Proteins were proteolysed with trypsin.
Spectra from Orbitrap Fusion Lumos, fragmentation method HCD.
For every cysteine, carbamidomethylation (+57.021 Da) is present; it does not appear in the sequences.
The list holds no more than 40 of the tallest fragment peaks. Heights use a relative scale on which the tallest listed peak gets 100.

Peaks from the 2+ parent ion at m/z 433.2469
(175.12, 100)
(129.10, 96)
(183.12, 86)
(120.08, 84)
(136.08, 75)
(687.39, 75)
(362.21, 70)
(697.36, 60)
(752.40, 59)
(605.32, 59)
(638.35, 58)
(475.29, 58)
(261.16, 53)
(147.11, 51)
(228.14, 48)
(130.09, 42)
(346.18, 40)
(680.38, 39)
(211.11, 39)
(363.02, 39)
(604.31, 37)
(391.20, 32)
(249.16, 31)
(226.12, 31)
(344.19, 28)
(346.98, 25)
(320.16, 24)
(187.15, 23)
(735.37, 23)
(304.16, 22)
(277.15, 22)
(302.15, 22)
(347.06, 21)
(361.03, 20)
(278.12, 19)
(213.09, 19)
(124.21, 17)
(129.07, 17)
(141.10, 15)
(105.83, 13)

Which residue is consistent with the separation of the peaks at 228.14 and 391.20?
A residue mass of 163.06, that of tyrosine (Y), matches the observed gap of 163.06.

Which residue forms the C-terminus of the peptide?
Lysine, i.e. K.

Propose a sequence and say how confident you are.
LNYLTNK
How sure: very strong, 99%
Not ruled out: none close

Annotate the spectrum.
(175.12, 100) ?
(129.10, 96) y1-H2O
(183.12, 86) ?
(120.08, 84) ?
(136.08, 75) immonium Y
(687.39, 75) ?
(362.21, 70) y3
(697.36, 60) ?
(752.40, 59) y6
(605.32, 59) ?
(638.35, 58) y5
(475.29, 58) y4
(261.16, 53) y2
(147.11, 51) y1
(228.14, 48) b2
(130.09, 42) y1-NH3
(346.18, 40) ?
(680.38, 39) ?
(211.11, 39) b2-NH3
(363.02, 39) ?
(604.31, 37) ?
(391.20, 32) b3
(249.16, 31) ?
(226.12, 31) ?
(344.19, 28) y3-H2O
(346.98, 25) ?
(320.16, 24) ?
(187.15, 23) ?
(735.37, 23) y6-NH3
(304.16, 22) ?
(277.15, 22) ?
(302.15, 22) ?
(347.06, 21) ?
(361.03, 20) ?
(278.12, 19) ?
(213.09, 19) ?
(124.21, 17) ?
(129.07, 17) ?
(141.10, 15) ?
(105.83, 13) ?

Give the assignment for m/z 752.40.
m/z 752.40 corresponds to y6, i.e. the last 6 residues (NYLTNK), charge 1+.